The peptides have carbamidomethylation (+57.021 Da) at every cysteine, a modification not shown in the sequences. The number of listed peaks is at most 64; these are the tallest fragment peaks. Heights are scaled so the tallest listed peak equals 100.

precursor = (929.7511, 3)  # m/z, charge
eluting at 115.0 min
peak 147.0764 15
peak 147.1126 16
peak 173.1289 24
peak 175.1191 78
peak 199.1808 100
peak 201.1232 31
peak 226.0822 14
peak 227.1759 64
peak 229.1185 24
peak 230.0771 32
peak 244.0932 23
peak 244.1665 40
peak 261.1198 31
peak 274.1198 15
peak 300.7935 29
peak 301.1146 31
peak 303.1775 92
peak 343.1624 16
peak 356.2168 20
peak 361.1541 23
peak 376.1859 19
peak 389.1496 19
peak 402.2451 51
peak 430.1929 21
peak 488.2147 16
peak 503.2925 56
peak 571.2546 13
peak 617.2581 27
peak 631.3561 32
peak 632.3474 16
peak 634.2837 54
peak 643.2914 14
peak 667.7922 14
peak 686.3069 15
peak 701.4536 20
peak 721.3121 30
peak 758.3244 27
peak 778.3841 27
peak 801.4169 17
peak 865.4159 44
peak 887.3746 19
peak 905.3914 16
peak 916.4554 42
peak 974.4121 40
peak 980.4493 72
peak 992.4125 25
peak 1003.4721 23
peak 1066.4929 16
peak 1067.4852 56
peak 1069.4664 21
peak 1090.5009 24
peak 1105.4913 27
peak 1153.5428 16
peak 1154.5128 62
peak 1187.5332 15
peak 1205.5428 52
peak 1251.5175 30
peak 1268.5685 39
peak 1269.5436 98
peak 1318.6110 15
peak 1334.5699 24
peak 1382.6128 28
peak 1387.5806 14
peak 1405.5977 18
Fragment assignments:
y1 +R	175.12
y2 +Q	303.18
y3 +V	402.25
y4 +T	503.29
y5 +Q	631.36
y6 +M[Oxidation]	778.38
y7 +S	865.42
y8 +N[Deamidated]	980.45
y9 +S	1067.49
y10 +S	1154.51
y11 +D	1269.54
y12 +L	1382.61
b2 +LL	227.18
b3 +E	356.22
b6 +DGD	643.29
b7 +D	758.32
b8 +F	905.39
b9 +S	992.41
b10 +L	1105.49
b12 +ND	1334.57
b13 +A	1405.60
y7-CH4SO	801.42
y9-CH4SO	1003.47
y11-CH4SO	1205.54
y11-H2O	1251.52
b8-H2O	887.37
b9-H2O	974.41
b13-H2O	1387.58
a2	199.18
internal SL-CO	173.13
internal SL	201.12
internal LD	229.12
internal ND	230.08
internal NDA	301.11
internal LND	343.16
internal SLND	430.19
Best match: LLEDGDDFSLNDALDSSN[Deamidated]SM[Oxidation]QTVQR [firm, 99%]
Modified residues: deamidation on N18 and oxidation on M20 | Elemental formula: C113H179N31O49S | Calculated monoisotopic mass: 2786.2189 Da | Matched intensity: 69% | Backbone bonds with an ion: 20 of 24 | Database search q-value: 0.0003 | Protein: Keratin, type I cytoskeletal 18 (Krt18, Q5BJY9) | Position in protein: 376-400

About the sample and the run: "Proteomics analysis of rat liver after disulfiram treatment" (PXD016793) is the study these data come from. The sample was taken from Rattus norvegicus. The peptides result from digestion with trypsin. How were the spectra acquired? On Q Exactive, using HCD.